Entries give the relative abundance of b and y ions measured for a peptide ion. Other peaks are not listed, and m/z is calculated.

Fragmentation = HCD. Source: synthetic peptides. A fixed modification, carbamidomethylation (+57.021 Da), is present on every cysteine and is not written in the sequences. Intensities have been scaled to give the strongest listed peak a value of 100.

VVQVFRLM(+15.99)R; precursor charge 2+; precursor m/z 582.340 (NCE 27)
- 175.12 | 74 y1
- 199.14 | 37 b2
- 327.20 | 52 b3
- 369.71 | 4 y5^2
- 426.27 | 10 b4
- 435.24 | 29 y3
- 483.27 | 17 y7^2
- 532.81 | 14 y8^2
- 573.34 | 100 b5
- 729.44 | 10 b6
- 837.48 | 7 y6
- 842.52 | 11 b7
- 989.56 | 36 b8

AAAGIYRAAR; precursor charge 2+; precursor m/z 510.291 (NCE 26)
- 143.08 | 49 b2
- 175.12 | 100 y1
- 214.12 | 19 b3
- 246.16 | 5 y2
- 271.14 | 35 b4
- 317.19 | 19 y3
- 384.22 | 23 b5
- 403.74 | 16 y7^2
- 439.25 | 33 y8^2
- 474.77 | 20 y9^2
- 636.36 | 18 y5
- 703.39 | 13 b7
- 774.43 | 7 b8
- 845.46 | 74 b9
- 877.50 | 8 y8

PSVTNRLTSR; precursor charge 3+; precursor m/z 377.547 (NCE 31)
- 175.12 | 15 y1
- 185.09 | 4 b2
- 262.15 | 3 y2
- 363.20 | 4 y3
- 373.72 | 16 y6^2
- 424.24 | 13 y7^2
- 473.78 | 100 y8^2
- 476.28 | 10 y4
- 517.29 | 100 y9^2
- 768.44 | 11 b7